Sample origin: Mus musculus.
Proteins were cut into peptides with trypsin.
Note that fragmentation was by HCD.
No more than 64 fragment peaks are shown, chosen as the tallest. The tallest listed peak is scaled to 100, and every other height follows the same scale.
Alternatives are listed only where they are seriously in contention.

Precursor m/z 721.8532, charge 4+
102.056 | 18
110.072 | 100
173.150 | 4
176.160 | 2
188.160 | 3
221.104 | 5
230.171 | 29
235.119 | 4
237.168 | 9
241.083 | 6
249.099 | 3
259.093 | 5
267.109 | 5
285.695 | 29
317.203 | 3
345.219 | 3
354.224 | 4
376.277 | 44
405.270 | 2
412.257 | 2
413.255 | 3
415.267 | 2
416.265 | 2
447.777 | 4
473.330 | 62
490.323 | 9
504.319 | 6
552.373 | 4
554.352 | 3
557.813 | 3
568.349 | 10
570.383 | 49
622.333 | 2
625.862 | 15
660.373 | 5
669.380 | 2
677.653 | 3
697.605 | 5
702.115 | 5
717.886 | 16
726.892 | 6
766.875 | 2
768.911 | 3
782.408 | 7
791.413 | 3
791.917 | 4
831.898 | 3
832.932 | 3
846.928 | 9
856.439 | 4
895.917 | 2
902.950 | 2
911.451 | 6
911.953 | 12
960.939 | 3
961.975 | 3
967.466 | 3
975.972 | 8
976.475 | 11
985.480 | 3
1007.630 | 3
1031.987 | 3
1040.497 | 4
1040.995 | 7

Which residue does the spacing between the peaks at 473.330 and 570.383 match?
Measured gap 97.053 versus residue mass 97.053: a match to proline (P).

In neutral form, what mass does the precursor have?
2883.384 Da, from (m/z − 1.00728) × 4.

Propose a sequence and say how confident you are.
[TMT6plex]-SK[TMT6plex]YGLQDS[Phospho]DEEEEEHPPK[TMT6plex]
Chance of being right: 0.99

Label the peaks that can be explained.
ion	m/z
imm. E	102.056
imm. H	110.072
tag ion	230.171
int(HP)	235.119
y2^2+	237.168
int(EE-H2O)	241.083
int(EH-H2O)	249.099
int(EE)	259.093
int(EH)	267.109
y3^2+	285.695
b1	317.203
y4^2+	354.224
y1	376.277
b4^2+	447.777
y2	473.330
b5^2+	504.319
y3-H2O	552.373
b6^2+	568.349
y3	570.383
b7^2+	625.862
b8-H3PO4^2+	660.373
b9-H3PO4^2+	717.886
b9^2+	766.875
b10-H3PO4^2+	782.408
b11-H3PO4^2+	846.928
b11^2+	895.917
b12-H3PO4^2+	911.451
b12-H3PO4^2+ iso1	911.953
b13-H3PO4^2+	975.972
b13-H3PO4^2+ iso1	976.475
b5	1007.630
b14-H3PO4^2+	1040.497
b14-H3PO4^2+ iso1	1040.995